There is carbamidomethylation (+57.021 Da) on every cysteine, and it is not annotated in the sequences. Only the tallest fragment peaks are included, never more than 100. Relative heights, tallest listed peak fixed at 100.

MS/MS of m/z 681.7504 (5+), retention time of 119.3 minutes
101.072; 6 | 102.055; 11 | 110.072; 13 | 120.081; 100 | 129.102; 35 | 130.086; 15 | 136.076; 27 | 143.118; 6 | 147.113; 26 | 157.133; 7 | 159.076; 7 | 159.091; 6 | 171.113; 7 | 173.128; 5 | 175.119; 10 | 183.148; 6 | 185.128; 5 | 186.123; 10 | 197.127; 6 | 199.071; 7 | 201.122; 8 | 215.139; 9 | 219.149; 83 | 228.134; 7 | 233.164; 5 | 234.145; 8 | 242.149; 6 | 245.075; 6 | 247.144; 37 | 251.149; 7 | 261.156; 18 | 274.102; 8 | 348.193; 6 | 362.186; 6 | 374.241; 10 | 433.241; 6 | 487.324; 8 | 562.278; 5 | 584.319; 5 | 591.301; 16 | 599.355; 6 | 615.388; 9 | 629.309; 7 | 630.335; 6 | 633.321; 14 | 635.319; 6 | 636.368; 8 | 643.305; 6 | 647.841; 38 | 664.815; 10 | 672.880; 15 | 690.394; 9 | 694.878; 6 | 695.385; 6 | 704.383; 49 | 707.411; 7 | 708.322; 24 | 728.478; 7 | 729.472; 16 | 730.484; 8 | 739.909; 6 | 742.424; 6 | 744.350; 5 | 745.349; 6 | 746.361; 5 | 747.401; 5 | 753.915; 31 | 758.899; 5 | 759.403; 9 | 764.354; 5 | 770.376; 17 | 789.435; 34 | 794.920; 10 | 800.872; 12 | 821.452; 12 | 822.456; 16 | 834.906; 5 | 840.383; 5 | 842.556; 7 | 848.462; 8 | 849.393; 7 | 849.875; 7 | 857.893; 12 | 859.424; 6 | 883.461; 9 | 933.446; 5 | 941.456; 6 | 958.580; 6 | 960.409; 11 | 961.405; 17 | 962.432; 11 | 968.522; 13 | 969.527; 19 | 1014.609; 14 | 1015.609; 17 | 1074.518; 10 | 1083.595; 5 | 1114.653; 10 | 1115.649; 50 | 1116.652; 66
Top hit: GKAEAADLRPGDIIVAINGQSAENMLHAEAQSK
Assignment confidence: high
Other possibilities: none
Modified residues: none
Chemical formula: C143H238N44O50S
Theoretical neutral mass: 3403.7154 Da
Precursor mass error: +0.1 ppm
Bond coverage: 17 of 32
Source protein: PDZ and LIM domain protein 2 (Pdlim2, Q8R1G6)
Position in protein: 36-68
Order not fixed by the main ion series: G1-K2, A3-D7, L8-D12, G19-S21, A22-M25, A30-Q31
Assignments:
147.113 y1
234.145 y2
433.241 y4
562.278 y5
633.321 y6
770.376 y7
883.461 y8
664.815 y12++
800.872 y15++
857.893 y16++
186.123 b2
643.305 b7
591.301 b12++
647.841 b13++
704.383 b14++
753.915 b15++
789.435 b16++
129.102 y1-H2O
130.086 y1-NH3
120.081 b3-H2O++
695.385 b14-H2O++
101.072 immonium Q
102.055 immonium E
110.072 immonium H

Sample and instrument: Material from Mus musculus was analysed. The sample: genotype: wild type; material: lung; extract: integral membrane fraction (carbonate-extracted); time: adult. Proteolysis: trypsin.